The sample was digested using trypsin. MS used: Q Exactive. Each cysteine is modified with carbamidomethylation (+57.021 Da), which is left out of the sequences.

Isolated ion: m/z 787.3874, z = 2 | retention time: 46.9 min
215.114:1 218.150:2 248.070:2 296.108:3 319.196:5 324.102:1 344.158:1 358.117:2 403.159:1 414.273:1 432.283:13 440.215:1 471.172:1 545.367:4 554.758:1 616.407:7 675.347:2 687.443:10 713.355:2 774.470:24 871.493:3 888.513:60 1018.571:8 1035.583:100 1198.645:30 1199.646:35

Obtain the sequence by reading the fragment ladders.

The precursor sits at m/z 787.3874 with charge 2+, so the neutral mass is 1572.760 Da.

y ladder (C-terminus first), start = water + proton (19.018):
y2 218.150: +199.132 = tentatively A + K, order unknown
y3 319.196: +101.046 = T
y4 432.283: +113.087 = L/I
y5 545.367: +113.084 = L/I
y6 616.407: +71.040 = A
y7 687.443: +71.036 = A
y8 774.470: +87.027 = S
y9 888.513: +114.043 = N
y10 1035.583: +147.070 = F
y11 1198.645: +163.062 = Y
MH+ - last y ion: 375.12 = a gap, not read here

Partial sequence: {375.12}YFNSAALLT{199.132}. L stands for leucine or isoleucine, which have the same mass.

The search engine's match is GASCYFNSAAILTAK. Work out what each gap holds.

GASC(+57.02) accounts for the 375.12 gap (calc. 375.121).
AK accounts for the 199.132 gap (calc. 199.132).
The peptide's calculated mass is 1572.761 Da.

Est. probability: 99%
Annotation:
218.150: y2
248.070: internal SC
296.108: internal CY-28
319.196: y3
324.102: internal CY
344.158: internal NSAA
358.117: b4-18
414.273: y4-18
432.283: y4
471.172: internal CYF
545.367: y5
616.407: y6
687.443: y7
774.470: y8
871.493: y9-17
888.513: y9
1018.571: y10-17
1035.583: y10
1198.645: y11
1199.646: y11 13C